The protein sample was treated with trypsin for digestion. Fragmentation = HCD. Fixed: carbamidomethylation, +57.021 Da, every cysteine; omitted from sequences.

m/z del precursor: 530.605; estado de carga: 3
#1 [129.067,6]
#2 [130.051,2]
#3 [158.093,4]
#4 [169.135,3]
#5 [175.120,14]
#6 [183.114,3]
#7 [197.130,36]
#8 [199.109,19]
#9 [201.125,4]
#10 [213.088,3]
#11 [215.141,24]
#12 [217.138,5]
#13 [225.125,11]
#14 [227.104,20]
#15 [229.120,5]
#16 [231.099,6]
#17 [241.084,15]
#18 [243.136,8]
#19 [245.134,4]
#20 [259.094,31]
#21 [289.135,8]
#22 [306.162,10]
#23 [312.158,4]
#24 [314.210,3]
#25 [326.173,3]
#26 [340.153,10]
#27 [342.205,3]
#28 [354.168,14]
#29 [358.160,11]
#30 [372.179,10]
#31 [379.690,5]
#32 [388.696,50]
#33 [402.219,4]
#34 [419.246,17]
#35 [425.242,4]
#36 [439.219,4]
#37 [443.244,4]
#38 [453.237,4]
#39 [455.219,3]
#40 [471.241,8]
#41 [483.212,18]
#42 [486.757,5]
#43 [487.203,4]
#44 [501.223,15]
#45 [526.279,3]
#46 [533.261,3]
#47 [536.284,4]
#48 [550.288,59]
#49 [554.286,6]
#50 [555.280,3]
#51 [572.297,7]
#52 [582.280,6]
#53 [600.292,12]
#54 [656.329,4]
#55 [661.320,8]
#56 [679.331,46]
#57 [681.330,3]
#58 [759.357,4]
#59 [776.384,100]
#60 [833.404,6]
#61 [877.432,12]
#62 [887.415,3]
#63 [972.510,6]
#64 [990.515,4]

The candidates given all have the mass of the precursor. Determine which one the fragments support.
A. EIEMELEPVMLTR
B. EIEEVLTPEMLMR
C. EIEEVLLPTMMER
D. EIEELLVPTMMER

Result: B, EIEEVLTPEMLMR. Compare the matched b and y ions: 3 for A, 14 for B, 8 for C and 4 for D.

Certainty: 99%
Identified fragments:
y6 776.384
y4 550.288
y6++ 388.696
y5 679.331
internal EE 259.094
a2 215.141
internal PE 227.104
internal TP 199.109
b4-H2O 483.212
y3 419.246
b4 501.223
internal EE-H2O 241.084
y1 175.120
b3-H2O 354.168
y7 877.432
b5 600.292
b2-H2O 225.125
b3 372.179
y2 306.162
b2 243.136
y2-NH3 289.135
y5-H2O 661.320
a5 572.297
b5-H2O 582.280
internal EE-CO 231.099
y8-H2O 972.510
internal EV 229.120
y8-H2O++ 486.757
internal ML-CO 217.138
y6-H2O++ 379.690
y7++ 439.219
y8 990.515
y1-NH3 158.093
internal ML 245.134
y3-NH3 402.219
internal EV-CO 201.125
y6-NH3 759.357
internal EVL 342.205
y4-NH3 533.261
internal VLT 314.210